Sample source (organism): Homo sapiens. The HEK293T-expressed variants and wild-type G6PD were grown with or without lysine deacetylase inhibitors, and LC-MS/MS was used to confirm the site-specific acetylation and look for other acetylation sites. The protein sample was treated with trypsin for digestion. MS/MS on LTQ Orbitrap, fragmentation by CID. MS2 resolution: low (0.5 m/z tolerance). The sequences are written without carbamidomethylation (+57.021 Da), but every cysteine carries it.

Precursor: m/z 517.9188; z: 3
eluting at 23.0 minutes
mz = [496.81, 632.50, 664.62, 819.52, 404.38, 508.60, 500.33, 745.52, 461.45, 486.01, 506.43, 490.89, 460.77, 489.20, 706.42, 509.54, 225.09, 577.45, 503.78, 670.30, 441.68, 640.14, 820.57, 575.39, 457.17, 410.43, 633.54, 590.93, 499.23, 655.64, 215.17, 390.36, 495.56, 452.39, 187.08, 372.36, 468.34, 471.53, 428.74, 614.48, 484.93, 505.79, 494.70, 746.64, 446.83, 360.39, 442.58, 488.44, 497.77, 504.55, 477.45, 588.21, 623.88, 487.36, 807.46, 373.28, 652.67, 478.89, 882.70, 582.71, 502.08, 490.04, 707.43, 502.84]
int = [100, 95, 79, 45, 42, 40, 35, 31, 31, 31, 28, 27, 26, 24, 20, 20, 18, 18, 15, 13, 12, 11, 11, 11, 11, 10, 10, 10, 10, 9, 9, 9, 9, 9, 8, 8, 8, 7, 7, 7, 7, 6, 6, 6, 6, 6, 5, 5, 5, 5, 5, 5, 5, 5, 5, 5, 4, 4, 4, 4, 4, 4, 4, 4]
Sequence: SHM[Oxidation]NALHLGSQANR
Assignment confidence: firm, 99%
Modifications: oxidation on M3
Calculated monoisotopic mass: 1550.7372 Da
Mass error: -1.7 ppm
Intensity explained: 41%
Cleavages seen: 9 of 13
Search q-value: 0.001
Organism: Homo sapiens
Specificity: one end was not made by the enzyme
Fragment annotation: y(6) or b(12)^2+ (632.50), y(12)^2+ (664.62), b(7)^2+ (404.38), y(7) (745.52), b(4) (486.01), b(8)^2+ (460.77), b(9)^2+ or y(13)^3+ (489.20), b(2) (225.09), b(6) (670.30), y(8)^2+ (441.68), y(5) (575.39), y(11)^2+ (590.93), b(3) (372.36), y(7) 13C (746.64), y(3) (360.39), y(4) (488.44), b(7) (807.46), y(8) (882.70)